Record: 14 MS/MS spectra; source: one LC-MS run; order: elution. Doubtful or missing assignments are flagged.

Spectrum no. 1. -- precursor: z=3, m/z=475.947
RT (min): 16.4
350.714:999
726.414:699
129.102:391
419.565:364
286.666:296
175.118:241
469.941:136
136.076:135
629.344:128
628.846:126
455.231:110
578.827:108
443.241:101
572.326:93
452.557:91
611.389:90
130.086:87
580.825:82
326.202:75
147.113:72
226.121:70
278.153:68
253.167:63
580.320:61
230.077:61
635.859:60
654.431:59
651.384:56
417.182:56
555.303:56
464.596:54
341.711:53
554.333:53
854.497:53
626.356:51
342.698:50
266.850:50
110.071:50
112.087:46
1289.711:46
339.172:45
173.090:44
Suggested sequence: IRLVEDKPGSRR
Confidence: 90%
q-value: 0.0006
Labelled peaks: y6++ at 350.714; b6 at 726.414; y5++ at 286.666; y1 at 175.118; precursor-H2O+++ at 469.941; y10++ at 578.827; y5 at 572.326; b5 at 611.389; y5-NH3++ at 278.153; b2-NH3 at 253.167; y5-NH3 at 555.303; y6-H2O++ at 341.711; b7 at 854.497; b11++ at 626.356; imm. R-NH3 at 112.087

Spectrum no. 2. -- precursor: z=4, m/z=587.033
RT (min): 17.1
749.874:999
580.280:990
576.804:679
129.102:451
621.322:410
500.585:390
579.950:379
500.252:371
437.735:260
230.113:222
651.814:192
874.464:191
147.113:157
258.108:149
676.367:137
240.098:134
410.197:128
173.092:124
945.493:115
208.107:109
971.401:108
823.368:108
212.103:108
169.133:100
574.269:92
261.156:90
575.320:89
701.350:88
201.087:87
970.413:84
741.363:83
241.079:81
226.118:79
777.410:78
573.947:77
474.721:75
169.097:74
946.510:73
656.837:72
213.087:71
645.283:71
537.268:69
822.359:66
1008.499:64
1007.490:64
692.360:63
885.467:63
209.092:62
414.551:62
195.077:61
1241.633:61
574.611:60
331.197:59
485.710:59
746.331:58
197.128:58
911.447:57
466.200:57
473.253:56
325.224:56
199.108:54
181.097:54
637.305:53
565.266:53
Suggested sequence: KEGDGSATTDAAPATSPKAEEPSK
Confidence: 90%
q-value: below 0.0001 | Taxon: Mus musculus
Labelled peaks: y15++ at 749.874; y1-H2O at 129.102; y12++ at 621.322; y15+++ isotope at 500.585; y15+++ at 500.252; y1 at 147.113; internal-DAA at 258.108; y15-NH3++ at 741.363; y13++ at 656.837; b7 at 645.283; y14++ at 692.360; y8 at 885.467; y12+++ at 414.551; y12 at 1241.633; y3 at 331.197; b8 at 746.331

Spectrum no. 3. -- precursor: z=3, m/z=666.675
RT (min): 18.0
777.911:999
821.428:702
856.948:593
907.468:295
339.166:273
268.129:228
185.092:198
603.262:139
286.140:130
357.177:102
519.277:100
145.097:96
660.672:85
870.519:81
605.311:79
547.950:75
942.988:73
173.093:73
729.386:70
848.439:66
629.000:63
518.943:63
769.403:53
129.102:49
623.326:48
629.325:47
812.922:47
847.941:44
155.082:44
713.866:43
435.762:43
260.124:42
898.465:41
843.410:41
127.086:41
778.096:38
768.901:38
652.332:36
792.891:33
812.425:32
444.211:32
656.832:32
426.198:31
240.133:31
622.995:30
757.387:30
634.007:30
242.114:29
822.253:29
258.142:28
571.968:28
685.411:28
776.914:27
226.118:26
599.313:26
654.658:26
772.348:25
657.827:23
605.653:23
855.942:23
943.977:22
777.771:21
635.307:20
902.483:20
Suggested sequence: [Acetyl]-AATASPGAGRMDGKPRTSPK
Confidence: 90%
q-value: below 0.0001 | Taxon: Mus musculus
Labelled peaks: y15++ at 777.911; y16++ at 821.428; y17++ at 856.948; y18++ at 907.468; b4-H2O at 339.166; b3-H2O at 268.129; b2 at 185.092; b3 at 286.140; b4 at 357.177; internal-AT-CO at 145.097; precursor-H2O+++ at 660.672; y8 at 870.519; y19++ at 942.988; internal-AT at 173.093; y14++ at 729.386; y17-NH3++ at 848.439; y19+++ at 629.000; y15-NH3++ at 769.403; y1-H2O at 129.102; y16-NH3++ at 812.922; y17-H2O++ at 847.941; internal-PG at 155.082; y8++ at 435.762; internal-TAS at 260.124; y18-H2O++ at 898.465; internal-PG-CO at 127.086; y15-H2O++ at 768.901; y16-H2O++ at 812.425; b5 at 444.211; b5-H2O at 426.198; internal-SPG at 242.114; a3 at 258.142; internal-PGA at 226.118

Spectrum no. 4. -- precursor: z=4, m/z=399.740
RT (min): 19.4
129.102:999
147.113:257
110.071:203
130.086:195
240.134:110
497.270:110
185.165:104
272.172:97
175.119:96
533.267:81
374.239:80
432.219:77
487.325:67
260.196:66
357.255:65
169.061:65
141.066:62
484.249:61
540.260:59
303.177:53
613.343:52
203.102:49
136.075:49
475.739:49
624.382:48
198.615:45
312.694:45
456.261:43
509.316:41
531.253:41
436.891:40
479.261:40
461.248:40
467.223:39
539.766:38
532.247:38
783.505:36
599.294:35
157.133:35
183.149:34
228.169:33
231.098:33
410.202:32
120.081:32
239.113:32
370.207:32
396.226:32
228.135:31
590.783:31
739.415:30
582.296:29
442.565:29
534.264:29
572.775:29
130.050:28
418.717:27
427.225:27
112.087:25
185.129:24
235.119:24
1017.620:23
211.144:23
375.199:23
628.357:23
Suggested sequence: VIQTHPHANKLPLK
Confidence: 90%
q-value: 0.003
Labelled peaks: y1-H2O at 129.102; y1 at 147.113; imm. H at 110.071; y1-NH3 at 130.086; a2 at 185.165; y2 at 260.196; y3 at 357.255; y9++ at 509.316; y7 at 783.505; y9 at 1017.620; y11++ at 628.357

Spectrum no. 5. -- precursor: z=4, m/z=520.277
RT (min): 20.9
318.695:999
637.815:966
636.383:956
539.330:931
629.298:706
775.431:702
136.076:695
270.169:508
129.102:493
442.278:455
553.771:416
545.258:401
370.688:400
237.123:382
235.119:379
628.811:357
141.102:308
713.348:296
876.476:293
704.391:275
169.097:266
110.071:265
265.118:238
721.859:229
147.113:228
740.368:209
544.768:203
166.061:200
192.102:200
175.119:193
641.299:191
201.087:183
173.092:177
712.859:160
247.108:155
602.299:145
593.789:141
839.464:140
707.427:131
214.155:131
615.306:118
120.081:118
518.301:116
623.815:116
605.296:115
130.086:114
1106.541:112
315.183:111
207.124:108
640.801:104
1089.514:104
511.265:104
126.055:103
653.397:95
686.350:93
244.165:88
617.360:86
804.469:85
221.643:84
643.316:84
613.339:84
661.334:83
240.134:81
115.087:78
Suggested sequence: QIEEHGRQGAPAPAPPPAVR
Confidence: 90%
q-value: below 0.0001 | Taxon: Mus musculus
Labelled peaks: y6++ at 318.695; b12++ at 637.815; y6 at 636.383; y5 at 539.330; b12-NH3++ at 629.298; y5++ at 270.169; y4 at 442.278; b10++ at 553.771; b10-NH3++ at 545.258; b12-H2O++ at 628.811; internal-AP-CO at 141.102; b14-NH3++ at 713.348; internal-AP at 169.097; imm. H at 110.071; b14++ at 721.859; b10-H2O++ at 544.768; y1 at 175.119; b14-H2O++ at 712.859; b11++ at 602.299; b11-NH3++ at 593.789; y7 at 707.427; a2 at 214.155; b10 at 1106.541; b10-NH3 at 1089.514; y8 at 804.469; y4++ at 221.643; internal-APA at 240.134

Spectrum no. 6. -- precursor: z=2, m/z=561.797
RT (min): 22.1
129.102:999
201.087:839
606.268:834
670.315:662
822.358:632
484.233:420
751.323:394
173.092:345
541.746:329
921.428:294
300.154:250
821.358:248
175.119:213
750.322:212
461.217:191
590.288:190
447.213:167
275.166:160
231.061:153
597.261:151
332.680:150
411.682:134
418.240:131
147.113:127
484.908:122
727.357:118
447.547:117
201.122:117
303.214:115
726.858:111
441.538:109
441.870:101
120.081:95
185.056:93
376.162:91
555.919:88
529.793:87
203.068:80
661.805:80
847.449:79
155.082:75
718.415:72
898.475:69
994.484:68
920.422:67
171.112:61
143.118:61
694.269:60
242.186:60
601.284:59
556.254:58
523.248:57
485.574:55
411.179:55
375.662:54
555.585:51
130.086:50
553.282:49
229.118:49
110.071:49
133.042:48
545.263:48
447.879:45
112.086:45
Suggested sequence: KM[Oxidation]EPVVFEK
Confidence: 90%
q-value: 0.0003 | Taxon: Mus musculus
Labelled peaks: y1-H2O at 129.102; y1 at 147.113; imm. F at 120.081; b7 at 847.449; y6 at 718.415; y8 at 994.484; y1-NH3 at 130.086; precursor-NH3++ at 553.282

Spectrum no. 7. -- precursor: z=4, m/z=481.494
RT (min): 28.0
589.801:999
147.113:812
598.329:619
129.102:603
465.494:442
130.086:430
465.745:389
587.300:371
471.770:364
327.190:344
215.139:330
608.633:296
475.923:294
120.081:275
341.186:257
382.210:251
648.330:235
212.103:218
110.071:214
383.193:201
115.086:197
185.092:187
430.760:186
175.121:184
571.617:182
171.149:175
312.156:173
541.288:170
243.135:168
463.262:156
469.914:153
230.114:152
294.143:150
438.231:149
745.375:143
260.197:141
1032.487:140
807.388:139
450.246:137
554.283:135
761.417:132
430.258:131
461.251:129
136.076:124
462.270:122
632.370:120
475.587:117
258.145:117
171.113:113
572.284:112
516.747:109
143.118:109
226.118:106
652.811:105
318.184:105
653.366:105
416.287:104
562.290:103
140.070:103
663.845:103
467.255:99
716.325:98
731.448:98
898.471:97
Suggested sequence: VVRGEGM[Oxidation]PQYRNPFEK
Confidence: 90%
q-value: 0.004
Labelled peaks: y9++ at 589.801; y1 at 147.113; b6 at 598.329; y1-H2O at 129.102; precursor-CH4SO++++ at 465.494; y1-NH3 at 130.086; precursor-CH4SO++++ isotope at 465.745; y15+++ at 608.633; imm. F at 120.081; a2 at 171.149; imm. Y at 136.076; y2-H2O at 258.145

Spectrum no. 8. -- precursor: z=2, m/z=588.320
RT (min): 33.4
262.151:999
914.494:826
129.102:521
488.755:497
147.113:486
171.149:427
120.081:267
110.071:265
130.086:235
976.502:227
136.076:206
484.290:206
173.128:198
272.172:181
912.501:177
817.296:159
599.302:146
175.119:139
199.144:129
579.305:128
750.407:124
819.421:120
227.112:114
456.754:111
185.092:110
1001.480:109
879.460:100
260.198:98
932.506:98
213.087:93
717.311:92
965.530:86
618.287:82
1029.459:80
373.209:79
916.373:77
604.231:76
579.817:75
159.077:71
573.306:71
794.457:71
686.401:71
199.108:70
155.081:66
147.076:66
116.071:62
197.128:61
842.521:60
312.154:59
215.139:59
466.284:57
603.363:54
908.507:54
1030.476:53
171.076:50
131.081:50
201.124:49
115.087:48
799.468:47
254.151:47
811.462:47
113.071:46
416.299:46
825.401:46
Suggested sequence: SRISEIIDSR
Confidence: 90%
Alternative assignments: VVPEM[Oxidation]TEILK isolated at M+1, 5%
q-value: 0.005
Labelled peaks, taking the likeliest candidate: y2 at 262.151; b8 at 914.494; y1 at 175.119; y7 at 819.421; b2-NH3 at 227.112; y8 at 932.506; b7 at 799.468
Probably co-isolated: DPGPVIPEPEK [z=2] - y1 at 147.113; b2 at 213.087; y3 at 373.209; y5 at 599.302; y8 at 908.507; y9 at 965.530

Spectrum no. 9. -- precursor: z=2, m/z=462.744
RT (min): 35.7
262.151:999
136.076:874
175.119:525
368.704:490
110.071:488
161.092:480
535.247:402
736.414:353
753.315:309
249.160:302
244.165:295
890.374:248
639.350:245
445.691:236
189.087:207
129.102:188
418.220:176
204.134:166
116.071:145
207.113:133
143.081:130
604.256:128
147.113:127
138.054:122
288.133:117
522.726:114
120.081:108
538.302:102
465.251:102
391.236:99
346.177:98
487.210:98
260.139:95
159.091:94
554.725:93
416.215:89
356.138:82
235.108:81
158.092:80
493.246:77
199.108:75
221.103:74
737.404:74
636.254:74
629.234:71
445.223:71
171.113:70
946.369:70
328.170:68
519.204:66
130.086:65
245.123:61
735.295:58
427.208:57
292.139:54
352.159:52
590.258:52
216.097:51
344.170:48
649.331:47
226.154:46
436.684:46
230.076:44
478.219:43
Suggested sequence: TSPTFFPK
Confidence: 99%
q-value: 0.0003 | Taxon: Mus musculus
Labelled peaks: y6++ at 368.704; a2 at 161.092; y2 at 244.165; y5 at 639.350; b2 at 189.087; y1-H2O at 129.102; y1 at 147.113; imm. F at 120.081; y4 at 538.302; y3 at 391.236; internal-PTF at 346.177; internal-PTFF at 493.246; y1-NH3 at 130.086; y2-H2O at 226.154

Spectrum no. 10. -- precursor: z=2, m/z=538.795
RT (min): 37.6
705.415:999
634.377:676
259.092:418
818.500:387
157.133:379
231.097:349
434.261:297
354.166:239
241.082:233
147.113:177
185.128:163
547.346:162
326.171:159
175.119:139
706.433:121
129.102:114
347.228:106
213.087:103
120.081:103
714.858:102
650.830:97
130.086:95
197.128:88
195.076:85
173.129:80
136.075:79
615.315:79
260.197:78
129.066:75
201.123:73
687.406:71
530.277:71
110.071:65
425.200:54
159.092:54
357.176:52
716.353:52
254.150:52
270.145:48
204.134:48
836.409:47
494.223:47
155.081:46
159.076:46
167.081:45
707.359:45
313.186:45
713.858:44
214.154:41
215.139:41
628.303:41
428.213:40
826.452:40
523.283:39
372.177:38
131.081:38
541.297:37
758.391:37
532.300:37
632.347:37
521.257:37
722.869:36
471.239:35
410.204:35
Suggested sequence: EEIASISSLK
Confidence: 99%
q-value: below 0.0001
Labelled peaks: y7 at 705.415; y6 at 634.377; b2 at 259.092; y8 at 818.500; internal-IA-CO at 157.133; a2 at 231.097; y4 at 434.261; b3-H2O at 354.166; b2-H2O at 241.082; y1 at 147.113; internal-IA at 185.128; y5 at 547.346; y1-H2O at 129.102; y3 at 347.228; y1-NH3 at 130.086; internal-SI-CO at 173.129; y2 at 260.197; internal-SI at 201.123; y7-H2O at 687.406; precursor-NH3++ at 530.277; b4-H2O at 425.200; internal-AS at 159.076; b3 at 372.177; internal-AS-CO at 131.081

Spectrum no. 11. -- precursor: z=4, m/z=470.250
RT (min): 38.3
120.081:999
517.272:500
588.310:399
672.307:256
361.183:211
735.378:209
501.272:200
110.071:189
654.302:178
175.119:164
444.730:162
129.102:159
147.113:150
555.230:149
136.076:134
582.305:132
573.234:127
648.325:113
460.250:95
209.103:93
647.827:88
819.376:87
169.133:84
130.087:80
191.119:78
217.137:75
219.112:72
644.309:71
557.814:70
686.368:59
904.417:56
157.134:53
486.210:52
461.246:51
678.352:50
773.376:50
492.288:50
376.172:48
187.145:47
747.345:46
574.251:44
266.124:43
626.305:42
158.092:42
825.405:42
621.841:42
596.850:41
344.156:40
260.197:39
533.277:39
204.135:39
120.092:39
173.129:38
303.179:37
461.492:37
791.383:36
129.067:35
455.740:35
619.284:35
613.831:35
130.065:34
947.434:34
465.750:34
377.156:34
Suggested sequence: QQHIEQLLAERDLER
Confidence: 90%
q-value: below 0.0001
Labelled peaks: y8++ at 501.272; imm. H at 110.071; y1 at 175.119; y7++ at 444.730; y9++ at 557.814; y11++ at 686.368; b3-H2O at 376.172; b6-NH3 at 747.345; y1-NH3 at 158.092; y10++ at 621.841; b5-NH3 at 619.284; precursor-H2O++++ at 465.750; b3-NH3 at 377.156

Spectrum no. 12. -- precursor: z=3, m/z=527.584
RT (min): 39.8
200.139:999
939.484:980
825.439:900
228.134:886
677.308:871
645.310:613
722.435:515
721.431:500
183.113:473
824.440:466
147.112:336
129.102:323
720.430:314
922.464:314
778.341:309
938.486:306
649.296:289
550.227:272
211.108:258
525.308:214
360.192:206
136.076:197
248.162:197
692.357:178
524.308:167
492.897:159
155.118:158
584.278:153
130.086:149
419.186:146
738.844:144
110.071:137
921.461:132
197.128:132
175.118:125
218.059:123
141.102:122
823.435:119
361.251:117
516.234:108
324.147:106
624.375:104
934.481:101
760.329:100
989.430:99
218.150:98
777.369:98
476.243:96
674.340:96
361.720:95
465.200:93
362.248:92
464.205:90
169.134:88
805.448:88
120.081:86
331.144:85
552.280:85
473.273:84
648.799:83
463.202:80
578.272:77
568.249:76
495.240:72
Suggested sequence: NLGESEIRDAMM[Oxidation]AK
Confidence: 50%
Alternative assignments: NLGESEIRDAM[Oxidation]MAK, 40%
Labelled peaks, taking the likeliest candidate: a2 at 200.139; b2 at 228.134; y12++ at 677.308; y12-CH4SO++ at 645.310; y1 at 147.112; y1-H2O at 129.102; b2-NH3 at 211.108; y10++ at 584.278; y1-NH3 at 130.086; y2 at 218.150; y8++ at 476.243; y10-CH4SO++ at 552.280; y11++ at 648.799

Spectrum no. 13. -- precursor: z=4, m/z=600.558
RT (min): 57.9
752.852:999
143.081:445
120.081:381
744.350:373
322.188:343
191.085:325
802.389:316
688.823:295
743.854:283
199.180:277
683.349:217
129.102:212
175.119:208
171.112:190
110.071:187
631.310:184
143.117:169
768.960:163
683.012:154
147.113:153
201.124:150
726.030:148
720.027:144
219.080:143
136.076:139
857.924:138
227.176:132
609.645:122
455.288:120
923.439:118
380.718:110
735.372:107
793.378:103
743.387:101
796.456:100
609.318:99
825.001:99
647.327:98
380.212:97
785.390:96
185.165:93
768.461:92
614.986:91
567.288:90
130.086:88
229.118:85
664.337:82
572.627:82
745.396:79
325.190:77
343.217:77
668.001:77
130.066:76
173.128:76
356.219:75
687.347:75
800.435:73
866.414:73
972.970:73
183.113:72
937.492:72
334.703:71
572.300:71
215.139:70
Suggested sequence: ILEVVNQVQDEERSLQSQER
Confidence: 99%
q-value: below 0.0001 | Taxon: Mus musculus
Labelled peaks: y12++ at 752.852; y12-H2O++ isotope at 744.350; y13++ at 802.389; y11++ at 688.823; y12-H2O++ at 743.854; a2 at 199.180; y1 at 175.119; y10++ at 631.310; b2 at 227.176; b4 at 455.288; y15++ at 923.439; y13-H2O++ at 793.378; b7 at 796.456; a7 at 768.461; b3 at 356.219; y14++ at 866.414; y16++ at 972.970

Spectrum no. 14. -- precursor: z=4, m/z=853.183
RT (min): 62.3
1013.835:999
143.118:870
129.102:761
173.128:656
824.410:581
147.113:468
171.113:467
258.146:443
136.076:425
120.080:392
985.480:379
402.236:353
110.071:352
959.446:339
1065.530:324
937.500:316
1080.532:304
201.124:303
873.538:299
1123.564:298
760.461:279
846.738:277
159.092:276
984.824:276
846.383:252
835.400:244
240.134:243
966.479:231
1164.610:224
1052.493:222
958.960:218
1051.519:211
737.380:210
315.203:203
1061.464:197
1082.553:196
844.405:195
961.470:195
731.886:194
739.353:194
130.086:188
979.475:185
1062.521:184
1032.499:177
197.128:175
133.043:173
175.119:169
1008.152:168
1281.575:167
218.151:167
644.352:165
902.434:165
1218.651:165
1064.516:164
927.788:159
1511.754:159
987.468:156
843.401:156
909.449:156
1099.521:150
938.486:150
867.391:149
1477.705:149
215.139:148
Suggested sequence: GLSISGNGPC[Carbamidomethyl]LGFRKPEQPYQWLSYQEVAK
Confidence: 90%
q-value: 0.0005 | Taxon: Mus musculus
Labelled peaks: y26+++ at 1013.835; a2 at 143.118; y1-H2O at 129.102; y7 at 824.410; y1 at 147.113; b2 at 171.113; b3 at 258.146; imm. Y at 136.076; imm. F at 120.080; y8 at 937.500; y28+++ at 1080.532; y2-NH3 at 201.124; y9 at 1123.564; imm. W at 159.092; y25+++ at 984.824; b3-H2O at 240.134; y27+++ at 1051.519; y6 at 737.380; y1-NH3 at 130.086; imm. C(cam) at 133.043; y2 at 218.151; y23+++ at 927.788; y12 at 1511.754

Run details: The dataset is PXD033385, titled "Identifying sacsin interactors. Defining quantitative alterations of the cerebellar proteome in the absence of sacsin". The study covers Homo sapiens and Mus musculus. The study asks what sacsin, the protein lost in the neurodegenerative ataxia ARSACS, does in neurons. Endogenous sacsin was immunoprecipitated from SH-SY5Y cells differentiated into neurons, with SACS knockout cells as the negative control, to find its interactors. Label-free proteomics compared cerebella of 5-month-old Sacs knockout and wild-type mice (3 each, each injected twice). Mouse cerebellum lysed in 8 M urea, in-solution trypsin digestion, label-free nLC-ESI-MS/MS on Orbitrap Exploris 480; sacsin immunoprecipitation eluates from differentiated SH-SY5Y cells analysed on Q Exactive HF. The sample: strain: C57BL/6; material: cerebellum; genotype: wild type; extract: whole tissue lysate (8 M urea); method: Orbitrap Exploris 480. Proteolysis was carried out with trypsin. Dissociation method: HCD.